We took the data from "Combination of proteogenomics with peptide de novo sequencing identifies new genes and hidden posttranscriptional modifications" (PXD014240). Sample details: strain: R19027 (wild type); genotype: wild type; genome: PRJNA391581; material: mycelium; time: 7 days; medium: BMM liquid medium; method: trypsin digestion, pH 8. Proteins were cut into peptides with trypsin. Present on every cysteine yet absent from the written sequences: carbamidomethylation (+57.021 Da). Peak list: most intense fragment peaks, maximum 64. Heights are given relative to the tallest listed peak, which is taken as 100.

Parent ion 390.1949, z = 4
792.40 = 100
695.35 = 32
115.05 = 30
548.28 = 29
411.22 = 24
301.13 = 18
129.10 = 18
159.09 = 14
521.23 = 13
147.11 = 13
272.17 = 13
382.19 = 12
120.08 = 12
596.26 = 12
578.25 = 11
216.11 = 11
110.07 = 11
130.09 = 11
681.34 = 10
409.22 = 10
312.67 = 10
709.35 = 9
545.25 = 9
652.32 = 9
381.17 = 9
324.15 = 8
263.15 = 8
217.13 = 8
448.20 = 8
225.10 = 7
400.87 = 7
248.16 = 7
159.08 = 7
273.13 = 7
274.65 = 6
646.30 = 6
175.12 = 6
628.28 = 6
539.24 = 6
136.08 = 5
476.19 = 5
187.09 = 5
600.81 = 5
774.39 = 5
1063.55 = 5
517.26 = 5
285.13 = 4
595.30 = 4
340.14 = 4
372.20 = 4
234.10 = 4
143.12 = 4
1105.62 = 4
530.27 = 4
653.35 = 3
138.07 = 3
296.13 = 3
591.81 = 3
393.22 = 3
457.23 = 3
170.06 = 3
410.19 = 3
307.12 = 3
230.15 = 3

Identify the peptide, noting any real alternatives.
GGGWHSALPFHYTK (0.99)

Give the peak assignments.
792.40 → y6
695.35 → y5
115.05 → b2
548.28 → y4
411.22 → y3
301.13 → int. HY
129.10 → y1-18
159.09 → imm W
147.11 → y1
382.19 → int. PFH
120.08 → imm F
130.09 → y1-17
409.22 → int. HSAL
545.25 → int. PFHY
381.17 → int. GWH
324.15 → int. WH
448.20 → int. FHY
225.10 → int. HS
400.87 → y10^3
248.16 → y2
159.08 → int. SA
273.13 → int. HY-28
274.65 → y4^2
646.30 → int. PFHYT
136.08 → imm Y
600.81 → y10^2
774.39 → y6-18
1063.55 → y9
285.13 → int. FH
340.14 → b4-18
530.27 → y4-18
296.13 → int. HSA
591.81 → y10-18^2
393.22 → y3-18
230.15 → y2-18

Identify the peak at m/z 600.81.
For m/z 600.81, the assignment is y10^2: the last 10 residues (HSALPFHYTK), charge 2+.

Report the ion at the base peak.
Peak m/z 792.40 -> y6: the last 6 residues (PFHYTK), charge 1+.

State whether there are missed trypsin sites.
Zero.